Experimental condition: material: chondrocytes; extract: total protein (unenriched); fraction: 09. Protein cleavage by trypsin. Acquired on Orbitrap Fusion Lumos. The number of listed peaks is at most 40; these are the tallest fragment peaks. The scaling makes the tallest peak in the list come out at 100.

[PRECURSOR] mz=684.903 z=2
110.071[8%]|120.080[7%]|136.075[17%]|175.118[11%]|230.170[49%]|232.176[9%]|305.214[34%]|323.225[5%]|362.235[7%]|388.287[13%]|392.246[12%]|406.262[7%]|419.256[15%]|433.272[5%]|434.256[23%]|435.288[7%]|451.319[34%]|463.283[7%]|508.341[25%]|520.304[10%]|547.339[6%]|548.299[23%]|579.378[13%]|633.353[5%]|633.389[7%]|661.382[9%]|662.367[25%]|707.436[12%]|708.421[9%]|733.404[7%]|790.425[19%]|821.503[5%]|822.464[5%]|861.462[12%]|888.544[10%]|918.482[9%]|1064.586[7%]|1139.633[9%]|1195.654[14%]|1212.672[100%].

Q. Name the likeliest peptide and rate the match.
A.
  [+304.2071]-EIDAQGK[+304.2071], very high, 99%

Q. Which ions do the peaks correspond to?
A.
305.214 intact tag
451.319 y1
662.367 b3
508.341 y2
434.256 b1
707.436 y4
861.462 b5
918.482 b6
406.262 a1
733.404 b4
547.339 b2
822.464 y5

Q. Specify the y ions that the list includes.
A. y1, y2, y4 and y5.

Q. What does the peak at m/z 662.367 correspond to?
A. m/z 662.367 is due to b3, that is, the first 3 residues (EID), charge 1+.